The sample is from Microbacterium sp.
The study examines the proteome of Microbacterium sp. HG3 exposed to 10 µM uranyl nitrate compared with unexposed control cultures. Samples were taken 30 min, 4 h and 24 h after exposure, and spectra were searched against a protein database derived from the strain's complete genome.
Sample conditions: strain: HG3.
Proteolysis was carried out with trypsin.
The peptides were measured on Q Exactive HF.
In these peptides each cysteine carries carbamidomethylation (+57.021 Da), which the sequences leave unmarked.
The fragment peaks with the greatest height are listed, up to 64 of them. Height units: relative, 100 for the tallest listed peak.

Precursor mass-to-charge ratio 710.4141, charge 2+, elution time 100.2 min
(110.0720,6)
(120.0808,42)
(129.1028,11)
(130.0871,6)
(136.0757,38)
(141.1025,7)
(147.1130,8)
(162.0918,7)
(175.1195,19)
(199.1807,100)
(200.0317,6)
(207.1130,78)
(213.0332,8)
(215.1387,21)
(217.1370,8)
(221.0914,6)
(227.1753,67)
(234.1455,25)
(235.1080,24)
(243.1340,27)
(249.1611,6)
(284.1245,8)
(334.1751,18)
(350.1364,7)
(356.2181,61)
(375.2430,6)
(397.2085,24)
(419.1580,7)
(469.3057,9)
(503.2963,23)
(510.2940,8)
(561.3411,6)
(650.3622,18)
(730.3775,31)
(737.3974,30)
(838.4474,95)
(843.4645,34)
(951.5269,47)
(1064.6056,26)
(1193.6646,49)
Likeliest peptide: LIELLTSFGASIR
Assignment confidence: 99%
PTMs: none
Fragment annotation: {"y1+ +R": 175.1195, "y5+": 503.2963, "y6+ +F": 650.3622, "y7+ +S": 737.3974, "y8+ +T": 838.4474, "y9+ +L": 951.5269, "y10+ +L": 1064.6056, "y11+ +E": 1193.6646, "b2+ +LI": 227.1753, "b3+ +E": 356.2181, "b4+ +L": 469.3057, "a2+": 199.1807, "int. LT": 215.1387, "int. IE": 243.1340, "Imm-F": 120.0808}
Likely interfering peptide: SFDNLLGYLYSK, charge 2, m/z 710.36; its peaks: y1+ 147.1130, y2+ 234.1455, b2+ 235.1080, b3+ 350.1364, y3+ 397.2085, y4+ 510.2940, y6+ 730.3775, y7+ 843.4645